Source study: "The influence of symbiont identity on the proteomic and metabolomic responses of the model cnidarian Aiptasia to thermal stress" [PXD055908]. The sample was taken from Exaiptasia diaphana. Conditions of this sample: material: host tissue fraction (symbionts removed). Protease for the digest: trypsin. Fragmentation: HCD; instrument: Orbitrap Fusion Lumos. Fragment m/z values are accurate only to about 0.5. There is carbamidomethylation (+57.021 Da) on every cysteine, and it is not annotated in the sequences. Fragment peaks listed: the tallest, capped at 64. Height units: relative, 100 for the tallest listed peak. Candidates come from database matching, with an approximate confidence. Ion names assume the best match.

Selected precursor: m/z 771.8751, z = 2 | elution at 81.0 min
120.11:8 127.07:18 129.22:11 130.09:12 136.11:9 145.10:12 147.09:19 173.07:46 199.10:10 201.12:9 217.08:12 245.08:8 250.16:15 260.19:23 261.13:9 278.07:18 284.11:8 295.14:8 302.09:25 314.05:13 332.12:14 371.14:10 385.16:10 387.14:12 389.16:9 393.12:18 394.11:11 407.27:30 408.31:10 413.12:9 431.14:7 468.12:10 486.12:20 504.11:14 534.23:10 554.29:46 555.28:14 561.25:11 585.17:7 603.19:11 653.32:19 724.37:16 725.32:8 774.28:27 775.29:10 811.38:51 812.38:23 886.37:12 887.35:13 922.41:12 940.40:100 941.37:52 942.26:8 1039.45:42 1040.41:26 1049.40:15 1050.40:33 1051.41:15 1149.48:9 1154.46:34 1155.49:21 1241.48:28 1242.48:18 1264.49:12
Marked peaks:
  147.09 y1 +K
  260.19 y2 +L
  407.27 y3 +F
  554.29 y4 +F
  653.32 y5 +V
  724.37 y6 +A
  811.38 y7 +S
  940.40 y8 +E
  1039.45 y9 +V
  1154.46 y10 +D
  1241.48 y11 +S
  173.07 b2 +GD
  302.09 b3 +E
  389.16 b4 +S
  504.11 b5 +D
  603.19 b6 +V
  130.09 y1-NH3
  922.41 y8-H2O
  284.11 b3-H2O
  371.14 b4-H2O
  486.12 b5-H2O
  585.17 b6-H2O
  145.10 a2
  120.11 imm F
  408.31 y3 isotope
  555.28 y4 isotope
  725.32 y6 isotope
  812.38 y7 isotope
  941.37 y8 isotope
  1040.41 y9 isotope
  1155.49 y10 isotope
  1242.48 y11 isotope
Ranked matches:
#1 GDESDVESAVFFLK (secure, 99%)
Modified residues: none | Molecular formula: C69H103N15O25 | Theoretical neutral mass: 1541.7250 Da | Precursor error: +6.9 ppm | Protein match: 14-3-3 domain-containing protein (A0A913XG32) | Location: 111-124 | Species: Exaiptasia diaphana | Residues whose order the peaks leave open: G1-D2